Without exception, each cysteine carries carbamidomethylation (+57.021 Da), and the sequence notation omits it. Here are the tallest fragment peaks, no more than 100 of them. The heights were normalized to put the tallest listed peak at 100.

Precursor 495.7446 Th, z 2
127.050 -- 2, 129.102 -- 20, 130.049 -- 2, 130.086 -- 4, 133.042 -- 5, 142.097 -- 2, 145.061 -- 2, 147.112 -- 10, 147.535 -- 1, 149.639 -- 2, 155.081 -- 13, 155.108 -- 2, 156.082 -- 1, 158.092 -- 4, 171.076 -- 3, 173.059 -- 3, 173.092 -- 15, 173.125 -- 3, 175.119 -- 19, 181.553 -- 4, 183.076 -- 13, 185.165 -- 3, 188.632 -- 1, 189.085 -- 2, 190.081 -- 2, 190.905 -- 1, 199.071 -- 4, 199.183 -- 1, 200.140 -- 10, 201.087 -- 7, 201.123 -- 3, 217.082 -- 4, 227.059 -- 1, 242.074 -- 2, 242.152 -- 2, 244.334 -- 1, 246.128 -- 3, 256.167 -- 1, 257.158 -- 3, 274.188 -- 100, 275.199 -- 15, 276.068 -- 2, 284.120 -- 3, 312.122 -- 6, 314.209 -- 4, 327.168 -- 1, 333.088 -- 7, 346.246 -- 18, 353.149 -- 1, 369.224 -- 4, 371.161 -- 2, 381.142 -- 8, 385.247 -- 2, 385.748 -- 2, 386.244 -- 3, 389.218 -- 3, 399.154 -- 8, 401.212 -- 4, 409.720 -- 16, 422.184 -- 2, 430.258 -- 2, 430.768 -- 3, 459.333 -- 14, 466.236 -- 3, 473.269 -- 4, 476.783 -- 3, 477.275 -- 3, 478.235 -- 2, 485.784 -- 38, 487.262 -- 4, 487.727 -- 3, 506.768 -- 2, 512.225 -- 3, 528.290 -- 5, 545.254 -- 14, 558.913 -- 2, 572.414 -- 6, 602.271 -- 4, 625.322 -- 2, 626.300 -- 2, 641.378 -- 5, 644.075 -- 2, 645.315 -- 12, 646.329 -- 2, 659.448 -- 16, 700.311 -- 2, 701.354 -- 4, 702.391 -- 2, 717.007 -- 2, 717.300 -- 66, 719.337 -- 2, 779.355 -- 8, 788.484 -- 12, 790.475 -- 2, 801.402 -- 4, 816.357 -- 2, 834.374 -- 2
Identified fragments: 175.119 (y1 +R), 274.188 (y2 +V), 389.218 (y3 +D), 409.720 (y6++ +CLR), 173.059 (b2 +GD), 333.088 (b3 +C), 602.271 (b5 +LR), 717.300 (b6 +D), 816.357 (b7 +V), 158.092 (y1-NH3), 257.158 (y2-NH3), 528.290 (y4-NH3), 641.378 (y5-NH3), 801.402 (y6-NH3), 401.212 (y6-NH3++), 145.061 (a2), 545.254 (int DCLR), 133.042 (imm. C(cam))
Best hit: GDCLRDVR, 0.95
Modified residues: only the fixed ones; Precursor error: +3.4 ppm; Matched intensity: 41%; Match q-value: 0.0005; Order not fixed by the main ion series: G1-D2, L4-R5

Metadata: Biological source: Homo sapiens. The enzyme used for digestion was trypsin. The instrument in this experiment was Orbitrap Eclipse; ions were fragmented by HCD.